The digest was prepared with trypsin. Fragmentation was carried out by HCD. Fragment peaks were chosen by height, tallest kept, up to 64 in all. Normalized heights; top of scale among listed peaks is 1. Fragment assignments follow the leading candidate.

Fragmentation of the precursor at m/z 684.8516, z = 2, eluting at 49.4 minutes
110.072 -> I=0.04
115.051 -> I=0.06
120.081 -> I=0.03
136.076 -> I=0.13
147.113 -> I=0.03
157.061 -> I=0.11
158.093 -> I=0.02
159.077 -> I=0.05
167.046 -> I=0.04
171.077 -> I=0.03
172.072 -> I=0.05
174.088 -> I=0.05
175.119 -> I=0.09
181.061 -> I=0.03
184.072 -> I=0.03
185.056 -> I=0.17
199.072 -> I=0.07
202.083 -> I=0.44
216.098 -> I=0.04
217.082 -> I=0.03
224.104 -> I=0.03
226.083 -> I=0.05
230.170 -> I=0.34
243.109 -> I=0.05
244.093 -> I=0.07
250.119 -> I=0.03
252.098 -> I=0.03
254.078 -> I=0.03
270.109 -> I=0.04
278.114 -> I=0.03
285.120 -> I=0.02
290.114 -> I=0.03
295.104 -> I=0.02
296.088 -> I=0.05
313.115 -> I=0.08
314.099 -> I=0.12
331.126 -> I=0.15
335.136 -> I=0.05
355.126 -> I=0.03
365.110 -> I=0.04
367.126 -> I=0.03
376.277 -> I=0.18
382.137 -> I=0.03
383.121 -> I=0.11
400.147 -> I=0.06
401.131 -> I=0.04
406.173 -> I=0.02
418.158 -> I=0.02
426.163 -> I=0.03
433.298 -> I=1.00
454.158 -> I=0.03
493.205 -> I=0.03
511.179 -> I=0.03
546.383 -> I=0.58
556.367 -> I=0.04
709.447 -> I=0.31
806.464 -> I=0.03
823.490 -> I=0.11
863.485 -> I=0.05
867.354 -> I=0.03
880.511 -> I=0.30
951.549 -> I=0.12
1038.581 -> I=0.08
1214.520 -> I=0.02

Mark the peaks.
  376.277 y1
  433.298 y2
  546.383 y3
  709.447 y4
  823.490 y5
  880.511 y6
  951.549 y7
  1038.581 y8
  202.083 b2
  331.126 b3
  418.158 b4
  806.464 y5-NH3
  863.485 y6-NH3
  184.072 b2-H2O
  185.056 b2-NH3
  313.115 b3-H2O
  314.099 b3-NH3
  400.147 b4-H2O
  401.131 b4-NH3
  174.088 a2
  159.077 SA internal
  172.072 GN internal
  199.072 ES-H2O internal
  216.098 SAG internal
  217.082 ES internal
  226.083 NE-H2O internal
  243.109 AGN internal
  244.093 NE internal
  250.119 NY-CO internal
  278.114 NY internal
  335.136 GNY internal
  406.173 AGNY internal
  136.076 Y immonium
  230.170 intact tag

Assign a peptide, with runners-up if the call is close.
1. SNESAGNYIGK(tmt) [high]

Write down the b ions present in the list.
b2, b3 and b4.

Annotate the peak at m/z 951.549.
At m/z 951.549 the ion is y7, which denotes the last 7 residues (AGNYIGK), charge 1+.

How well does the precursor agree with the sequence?
The calculated m/z comes out at 684.8515, for an error of +0.2 ppm.